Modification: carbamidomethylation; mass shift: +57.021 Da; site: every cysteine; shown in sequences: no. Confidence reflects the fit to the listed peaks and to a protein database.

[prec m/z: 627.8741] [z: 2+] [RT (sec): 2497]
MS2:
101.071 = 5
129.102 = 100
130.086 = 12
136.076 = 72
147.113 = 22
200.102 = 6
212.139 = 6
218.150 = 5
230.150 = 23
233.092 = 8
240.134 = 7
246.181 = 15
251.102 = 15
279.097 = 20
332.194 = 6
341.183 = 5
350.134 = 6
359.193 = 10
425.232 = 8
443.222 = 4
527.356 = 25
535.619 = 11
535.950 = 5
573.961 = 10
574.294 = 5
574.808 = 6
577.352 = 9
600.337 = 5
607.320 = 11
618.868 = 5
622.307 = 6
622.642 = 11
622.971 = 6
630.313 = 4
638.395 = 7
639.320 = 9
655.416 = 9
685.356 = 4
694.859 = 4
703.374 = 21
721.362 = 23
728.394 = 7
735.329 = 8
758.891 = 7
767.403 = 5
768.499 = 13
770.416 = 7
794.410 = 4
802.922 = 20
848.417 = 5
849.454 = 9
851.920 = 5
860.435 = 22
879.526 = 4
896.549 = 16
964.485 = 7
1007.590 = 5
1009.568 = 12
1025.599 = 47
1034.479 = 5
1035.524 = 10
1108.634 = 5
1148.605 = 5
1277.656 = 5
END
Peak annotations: y1-H2O+ 129.102, y9+ 1025.599, y5+ 527.356, b2+ 230.150, y1+ 147.113, y8+ 896.549, y2+ 246.181, y7+ 768.499, b9+ 1009.568, y1-NH3+ 130.086, b3+ 359.193, y10++ 577.352, y6+ 655.416, b6+ 728.394, b2-H2O+ 212.139, b5+ 600.337, immonium Q 101.071, b3-H2O+ 341.183, p-H2O++ 618.868, b10+ 1108.634, y9-H2O+ 1007.590, y8-NH3+ 879.526
Suggested sequence: TKEQIQPAIVK (confidence 0.99)
PTMs: none; Formula: C56H99N15O17; Mass error: -0.5 ppm; Explained intensity: 46%
Probably co-isolated: YDAQKEIADKNFQNAK, 3+, precursor 628.32. Ions: y2+ 218.150, b2+ 279.097, y3+ 332.194, b3+ 350.134, y5+ 607.320, y6+ 721.362, b6+ 735.329, b7+ 848.417, y7+ 849.454, y8+ 964.485, b9+ 1034.479, y9+ 1035.524, y10+ 1148.605, y11+ 1277.656

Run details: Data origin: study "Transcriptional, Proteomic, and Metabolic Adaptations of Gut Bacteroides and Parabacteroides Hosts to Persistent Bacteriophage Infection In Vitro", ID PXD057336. Pellets and lyophilized supernatants were lysed in SDS/TEAB, reduced with DTT, alkylated with IAA and trypsin-digested on S-Trap columns. 1D nanoLC-MS/MS ran on a 75 cm C18 column with a 140 min gradient on an Orbitrap Exploris 480, top-15 DDA. Proteins were cut into peptides with trypsin. Fragmentation was carried out by HCD, with Orbitrap Exploris 480 as the instrument.